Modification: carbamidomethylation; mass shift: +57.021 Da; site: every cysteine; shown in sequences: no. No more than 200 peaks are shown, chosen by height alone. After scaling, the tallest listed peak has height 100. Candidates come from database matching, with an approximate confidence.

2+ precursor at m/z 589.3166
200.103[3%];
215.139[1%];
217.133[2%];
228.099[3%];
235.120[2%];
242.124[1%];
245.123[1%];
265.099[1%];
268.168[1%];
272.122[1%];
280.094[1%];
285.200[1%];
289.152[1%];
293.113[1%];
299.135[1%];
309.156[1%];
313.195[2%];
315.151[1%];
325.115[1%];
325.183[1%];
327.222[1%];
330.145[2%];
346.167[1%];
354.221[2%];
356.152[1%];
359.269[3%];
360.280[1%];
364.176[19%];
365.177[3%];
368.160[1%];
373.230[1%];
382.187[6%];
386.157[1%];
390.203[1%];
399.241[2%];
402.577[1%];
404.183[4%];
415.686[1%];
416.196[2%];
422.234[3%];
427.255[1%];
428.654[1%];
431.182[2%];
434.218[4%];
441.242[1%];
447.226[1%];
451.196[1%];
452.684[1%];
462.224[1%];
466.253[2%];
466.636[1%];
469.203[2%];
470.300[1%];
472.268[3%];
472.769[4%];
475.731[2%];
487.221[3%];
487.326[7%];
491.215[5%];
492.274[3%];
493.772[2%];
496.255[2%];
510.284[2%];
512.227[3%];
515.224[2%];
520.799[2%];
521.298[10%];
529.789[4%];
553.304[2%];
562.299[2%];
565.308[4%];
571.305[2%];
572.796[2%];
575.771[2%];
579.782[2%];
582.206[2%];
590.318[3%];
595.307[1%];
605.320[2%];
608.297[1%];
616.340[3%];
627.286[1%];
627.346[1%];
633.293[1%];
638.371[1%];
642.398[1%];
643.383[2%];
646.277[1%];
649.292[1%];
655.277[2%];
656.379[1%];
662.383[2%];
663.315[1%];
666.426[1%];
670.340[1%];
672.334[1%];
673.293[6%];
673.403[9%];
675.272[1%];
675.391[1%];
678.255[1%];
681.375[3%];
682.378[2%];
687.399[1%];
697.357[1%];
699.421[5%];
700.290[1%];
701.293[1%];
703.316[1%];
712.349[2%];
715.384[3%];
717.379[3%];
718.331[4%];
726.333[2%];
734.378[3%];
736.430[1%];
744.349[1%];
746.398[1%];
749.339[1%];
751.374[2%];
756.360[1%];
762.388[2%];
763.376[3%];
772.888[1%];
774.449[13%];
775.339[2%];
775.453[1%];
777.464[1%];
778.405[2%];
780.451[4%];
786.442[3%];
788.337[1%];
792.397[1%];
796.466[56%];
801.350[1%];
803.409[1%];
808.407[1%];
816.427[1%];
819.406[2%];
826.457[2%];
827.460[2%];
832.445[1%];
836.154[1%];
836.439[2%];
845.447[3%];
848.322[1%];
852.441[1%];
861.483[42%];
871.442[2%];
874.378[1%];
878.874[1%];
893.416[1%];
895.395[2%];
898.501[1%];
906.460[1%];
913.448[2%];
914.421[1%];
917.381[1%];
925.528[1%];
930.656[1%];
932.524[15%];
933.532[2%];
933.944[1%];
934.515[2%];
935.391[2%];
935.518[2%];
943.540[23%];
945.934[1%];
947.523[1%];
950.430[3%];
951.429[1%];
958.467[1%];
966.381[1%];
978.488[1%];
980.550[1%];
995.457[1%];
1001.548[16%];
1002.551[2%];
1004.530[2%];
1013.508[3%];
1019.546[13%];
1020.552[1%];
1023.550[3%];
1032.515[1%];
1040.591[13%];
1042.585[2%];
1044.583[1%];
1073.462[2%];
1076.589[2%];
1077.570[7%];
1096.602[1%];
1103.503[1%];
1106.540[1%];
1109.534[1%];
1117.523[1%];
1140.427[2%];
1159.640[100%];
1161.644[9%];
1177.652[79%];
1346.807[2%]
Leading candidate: TGSASTWQLVK
Estimated probability: 0.99
Modifications: none | Chemical formula: C52H84N14O17 | Calculated monoisotopic mass: 1176.6139 Da | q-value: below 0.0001 | Species: Flavobacterium johnsoniae | Precursor neutral mass: 1176.619 Da | Order taken from the database: L9-K11
Assignments: 359.269 (y3) | 487.326 (y4) | 673.403 (y5) | 774.449 (y6) | 861.483 (y7) | 932.524 (y8) | 1019.546 (y9) | 510.284 (y9^2) | 1076.589 (y10) | 404.183 (b5) | 470.300 (y4-17) | 656.379 (y5-17) | 422.234 (y7-18^2) | 1001.548 (y9-18) | 529.789 (y10-18^2) | 228.099 (b3-18) | 299.135 (b4-18) | 487.221 (b6-18) | 673.293 (b7-18) | 801.350 (b8-18) | 1013.508 (b10-18) | 416.196 (internal TWQ) | 775.453 (y6 13C) | 933.532 (y8 13C) | 1002.551 (y9-18 13C) | 1020.552 (y9 13C)

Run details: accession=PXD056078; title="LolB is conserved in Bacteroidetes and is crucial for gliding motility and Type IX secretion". Species of origin: Flavobacterium johnsoniae. Digestion enzyme: trypsin. The peptides were measured on timsTOF Pro.